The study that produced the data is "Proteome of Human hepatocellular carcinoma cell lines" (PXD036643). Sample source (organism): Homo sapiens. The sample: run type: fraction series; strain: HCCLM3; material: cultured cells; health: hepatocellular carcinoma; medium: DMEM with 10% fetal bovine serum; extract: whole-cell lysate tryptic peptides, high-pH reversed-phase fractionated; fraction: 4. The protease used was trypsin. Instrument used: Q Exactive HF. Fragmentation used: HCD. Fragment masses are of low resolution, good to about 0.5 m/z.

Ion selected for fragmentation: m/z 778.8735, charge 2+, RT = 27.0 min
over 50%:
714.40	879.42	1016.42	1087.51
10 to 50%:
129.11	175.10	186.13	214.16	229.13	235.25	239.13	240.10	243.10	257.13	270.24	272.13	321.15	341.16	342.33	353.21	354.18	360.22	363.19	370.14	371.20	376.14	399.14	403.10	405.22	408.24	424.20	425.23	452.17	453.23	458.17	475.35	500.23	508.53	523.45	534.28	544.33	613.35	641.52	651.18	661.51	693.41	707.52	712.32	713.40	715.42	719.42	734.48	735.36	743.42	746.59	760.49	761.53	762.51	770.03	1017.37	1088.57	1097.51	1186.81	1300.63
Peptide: QQNVAHC[+57.0215]MLVSNR
Confidence: near certain, 99%
Modified residues: carbamidomethylation on C7
Chemical formula: C62H105N23O20S2
Calculated mass: 1555.7348 Da
Bond coverage: 9 of 12
Source protein: E3 SUMO-protein ligase ZBED1 (ZBED1, O96006)
Organism: Homo sapiens
Observed mass: 1555.732 Da
Order not fixed by the main ion series: M8-L9, S11-N12
Marked peaks: [(1016.42, "y8"), (1087.51, "y9"), (879.42, "y7"), (175.10, "y1"), (354.18, "b3-NH3"), (770.03, "prec-H2O++"), (240.10, "b2-NH3"), (1300.63, "y11"), (719.42, "y6"), (376.14, "y3"), (453.23, "b4-NH3"), (1088.57, "y9 13C"), (272.13, "y2-NH3"), (239.13, "b2-H2O"), (353.21, "b3-H2O"), (257.13, "b2"), (544.33, "y9++"), (371.20, "b3"), (1017.37, "y8 13C"), (452.17, "b4-H2O"), (475.35, "y4"), (229.13, "a2"), (360.22, "y6++")]